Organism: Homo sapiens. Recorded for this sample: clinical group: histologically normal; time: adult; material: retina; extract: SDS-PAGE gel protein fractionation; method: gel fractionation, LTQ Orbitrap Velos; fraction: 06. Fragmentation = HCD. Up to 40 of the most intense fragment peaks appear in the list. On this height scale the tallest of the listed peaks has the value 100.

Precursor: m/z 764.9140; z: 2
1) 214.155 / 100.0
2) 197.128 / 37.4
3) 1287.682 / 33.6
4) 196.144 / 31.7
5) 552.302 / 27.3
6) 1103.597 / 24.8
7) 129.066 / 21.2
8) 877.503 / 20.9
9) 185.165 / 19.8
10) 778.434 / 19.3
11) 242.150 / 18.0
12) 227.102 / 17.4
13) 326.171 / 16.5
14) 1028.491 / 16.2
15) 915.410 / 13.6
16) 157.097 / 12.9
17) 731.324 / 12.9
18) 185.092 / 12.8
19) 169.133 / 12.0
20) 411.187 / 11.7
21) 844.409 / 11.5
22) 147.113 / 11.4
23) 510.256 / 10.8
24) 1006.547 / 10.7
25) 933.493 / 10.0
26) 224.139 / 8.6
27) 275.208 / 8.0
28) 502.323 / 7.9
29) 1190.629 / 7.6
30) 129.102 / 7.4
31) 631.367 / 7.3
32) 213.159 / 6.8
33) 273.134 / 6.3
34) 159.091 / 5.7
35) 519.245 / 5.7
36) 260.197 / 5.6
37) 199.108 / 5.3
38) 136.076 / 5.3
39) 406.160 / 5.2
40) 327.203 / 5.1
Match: QIPSPEVFEELIK
Estimated confidence: near certain, 99%
Competing matches: none
Formula: C71H113N15O22
Mass error: -3.3 ppm
Matched intensity: 67%
Protein match: Retinol-binding protein 3 (RBP3, P10745)
Observed mass: 1527.813 Da
Order not fixed by the main ion series: Q1-I2, E10-L11
Peak annotations:
ion	m/z
y1	147.113
y2	260.197
y4	502.323
y5	631.367
y6	778.434
y7	877.503
y8	1006.547
y9	1103.597
y9(2+)	552.302
y10	1190.629
y11	1287.682
b2	242.150
y1-18	129.102
b2-18	224.139
a2	214.155
PS-28 internal	157.097
PS internal	185.092
PE-28 internal	199.108
PE internal	227.102
PEV internal	326.171
FEE internal	406.160
PSPE internal	411.187
PSPEV internal	510.256
FEEL internal	519.245
PEVFEE internal	731.324